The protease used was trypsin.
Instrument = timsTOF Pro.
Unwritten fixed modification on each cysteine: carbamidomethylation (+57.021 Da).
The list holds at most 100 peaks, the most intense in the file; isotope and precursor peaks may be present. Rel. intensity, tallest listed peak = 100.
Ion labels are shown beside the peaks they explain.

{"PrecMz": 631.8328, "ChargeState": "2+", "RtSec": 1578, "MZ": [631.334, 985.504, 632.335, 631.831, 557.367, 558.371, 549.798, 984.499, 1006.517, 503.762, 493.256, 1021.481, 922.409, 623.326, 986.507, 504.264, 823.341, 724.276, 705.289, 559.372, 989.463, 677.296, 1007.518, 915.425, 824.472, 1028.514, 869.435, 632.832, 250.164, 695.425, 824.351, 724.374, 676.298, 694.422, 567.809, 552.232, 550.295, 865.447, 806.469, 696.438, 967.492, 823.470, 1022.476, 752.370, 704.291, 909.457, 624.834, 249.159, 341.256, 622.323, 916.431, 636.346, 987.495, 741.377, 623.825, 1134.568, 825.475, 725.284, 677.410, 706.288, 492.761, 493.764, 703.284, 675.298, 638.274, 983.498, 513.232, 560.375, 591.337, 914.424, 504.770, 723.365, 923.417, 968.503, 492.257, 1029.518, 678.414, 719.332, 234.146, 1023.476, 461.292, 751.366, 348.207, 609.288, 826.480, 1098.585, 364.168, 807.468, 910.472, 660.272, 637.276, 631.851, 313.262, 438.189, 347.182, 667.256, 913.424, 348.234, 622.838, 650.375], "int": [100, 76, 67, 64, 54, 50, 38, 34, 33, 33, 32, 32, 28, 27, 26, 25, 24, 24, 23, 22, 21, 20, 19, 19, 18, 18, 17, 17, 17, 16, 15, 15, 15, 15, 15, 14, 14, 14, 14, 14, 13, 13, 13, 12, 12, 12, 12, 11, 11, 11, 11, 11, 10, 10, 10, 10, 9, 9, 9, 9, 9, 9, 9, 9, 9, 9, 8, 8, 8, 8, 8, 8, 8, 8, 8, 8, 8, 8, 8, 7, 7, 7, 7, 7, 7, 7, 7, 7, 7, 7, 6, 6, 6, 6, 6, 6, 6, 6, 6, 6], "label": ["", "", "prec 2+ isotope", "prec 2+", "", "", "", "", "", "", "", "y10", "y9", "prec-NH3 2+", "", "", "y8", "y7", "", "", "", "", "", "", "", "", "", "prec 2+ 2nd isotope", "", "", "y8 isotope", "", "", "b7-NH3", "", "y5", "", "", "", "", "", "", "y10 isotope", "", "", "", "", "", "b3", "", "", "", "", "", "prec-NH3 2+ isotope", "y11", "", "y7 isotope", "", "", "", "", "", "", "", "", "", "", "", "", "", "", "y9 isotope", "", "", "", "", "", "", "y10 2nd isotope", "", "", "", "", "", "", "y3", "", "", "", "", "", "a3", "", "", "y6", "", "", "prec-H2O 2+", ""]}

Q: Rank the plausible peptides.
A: KLVVVGDGMCGK
How sure: 0.99
Competing matches: none

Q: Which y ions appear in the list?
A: y3, y5, y6, y7, y8, y9, y10 and y11.

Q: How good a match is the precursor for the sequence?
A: Using the theoretical m/z of 631.8334, one obtains an error of -1.0 ppm.

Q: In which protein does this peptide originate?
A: Uncharacterized protein (XAT740_LOCUS17040, A0A814M994, Adineta ricciae), residues 14 to 25.

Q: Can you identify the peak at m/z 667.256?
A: Peak m/z 667.256 -> y6: the last 6 residues (DGMCGK), charge 1+.